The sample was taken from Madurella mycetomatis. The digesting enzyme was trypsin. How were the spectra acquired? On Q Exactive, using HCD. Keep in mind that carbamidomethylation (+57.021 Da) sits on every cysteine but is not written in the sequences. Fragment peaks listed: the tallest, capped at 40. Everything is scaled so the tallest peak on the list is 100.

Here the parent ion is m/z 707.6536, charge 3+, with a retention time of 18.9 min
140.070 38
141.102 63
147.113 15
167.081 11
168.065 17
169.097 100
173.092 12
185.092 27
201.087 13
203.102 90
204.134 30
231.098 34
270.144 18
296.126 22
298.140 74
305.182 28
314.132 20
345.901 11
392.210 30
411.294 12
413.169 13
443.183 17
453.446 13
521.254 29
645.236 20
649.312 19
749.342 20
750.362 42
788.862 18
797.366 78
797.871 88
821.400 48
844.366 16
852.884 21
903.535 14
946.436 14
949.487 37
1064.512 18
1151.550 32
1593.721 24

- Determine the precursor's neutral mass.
  2119.939 Da, obtained as 3 × (m/z − 1.00728).

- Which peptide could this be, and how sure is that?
  1. TEPAEPSEESDKATQESTGK (near certain)

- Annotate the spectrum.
  141.102,int PA-CO
147.113,y1
167.081,int PS-H2O
169.097,int PA
173.092,int AT
185.092,int PS
201.087,int AE
203.102,a2
204.134,y2
231.098,b2
296.126,int EPS-H2O
298.140,int EPA
305.182,y3
314.132,int EPS
392.210,y4
521.254,y5
645.236,int PSEESD
649.312,y6
750.362,y7
788.862,y15-NH3²⁺
797.366,y15²⁺
797.871,y15²⁺ M+1
821.400,y8
852.884,y16-H2O²⁺
949.487,y9
1064.512,y10
1151.550,y11
1593.721,y15

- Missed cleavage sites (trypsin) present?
  The number of missed sites is 1: after K12.